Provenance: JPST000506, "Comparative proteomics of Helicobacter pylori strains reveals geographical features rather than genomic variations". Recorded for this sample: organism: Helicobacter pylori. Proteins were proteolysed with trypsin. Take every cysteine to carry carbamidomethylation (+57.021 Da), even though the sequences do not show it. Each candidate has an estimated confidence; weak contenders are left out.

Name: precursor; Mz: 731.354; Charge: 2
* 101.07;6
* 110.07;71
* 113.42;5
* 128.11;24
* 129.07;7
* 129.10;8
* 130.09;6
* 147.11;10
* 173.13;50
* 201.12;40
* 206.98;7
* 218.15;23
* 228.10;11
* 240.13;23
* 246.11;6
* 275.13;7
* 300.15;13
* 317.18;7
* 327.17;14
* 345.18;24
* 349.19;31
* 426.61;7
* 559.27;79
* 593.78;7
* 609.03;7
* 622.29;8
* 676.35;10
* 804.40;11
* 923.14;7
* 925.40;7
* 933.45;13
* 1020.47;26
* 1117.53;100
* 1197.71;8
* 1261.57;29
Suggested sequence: VTGSPSEQNNVMAK - 0.99
Calculated monoisotopic mass: 1460.6929 Da; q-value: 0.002; Observed mass: 1460.693 Da; Residues the ladder does not order: V1-T2, G3-S4, N9-V11
Peak labels: 101.07 immonium Q, 129.10 y1-H2O, 130.09 y1-NH3, 147.11 y1, 173.13 a2, 201.12 b2, 218.15 y2, 228.10 internal TGS-H2O, 240.13 b3-H2O, 246.11 internal TGS, 317.18 a4, 327.17 b4-H2O, 345.18 b4, 349.19 y3, 559.27 y10++, 593.78 y11-H2O++, 622.29 y12-H2O++, 676.35 y6, 804.40 y7, 933.45 y8, 1020.47 y9, 1117.53 y10